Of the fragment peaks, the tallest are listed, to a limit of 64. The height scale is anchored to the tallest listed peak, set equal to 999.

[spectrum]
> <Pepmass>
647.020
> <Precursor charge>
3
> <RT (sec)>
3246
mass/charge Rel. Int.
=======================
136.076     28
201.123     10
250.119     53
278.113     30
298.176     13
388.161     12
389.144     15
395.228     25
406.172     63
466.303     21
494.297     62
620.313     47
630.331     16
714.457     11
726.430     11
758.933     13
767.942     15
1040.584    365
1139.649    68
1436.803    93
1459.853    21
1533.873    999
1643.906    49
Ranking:
1) NYQPPTVVPGGDLAKVQR | strong, 90%
Elemental formula: C86H139N25O26
Share of listed intensity explained: 87%
Bonds covered: 5 of 17
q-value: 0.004
Precursor neutral mass: 1938.038 Da
Peak assignments:
y_15: 1533.873
y_10: 1040.584
y_11: 1139.649
b_3: 406.172
int PPTVV: 494.297
a_2: 250.119
b_2: 278.113
imm. Y: 136.076
int PPTV: 395.228
b_3-NH3: 389.144
y_15-NH3++: 758.933
int PTV: 298.176
b_3-H2O: 388.161
y_6: 714.457
int TV: 201.123

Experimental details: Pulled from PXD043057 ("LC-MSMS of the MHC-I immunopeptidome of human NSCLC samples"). Sample from Homo sapiens. Sample conditions: material: lung tumor tissue; clinical group: non-small cell lung carcinoma; extract: MHC class I immunoprecipitation (W6/32), eluted peptides. Peptides analyzed as is, no protease digest. Run on orbitrap.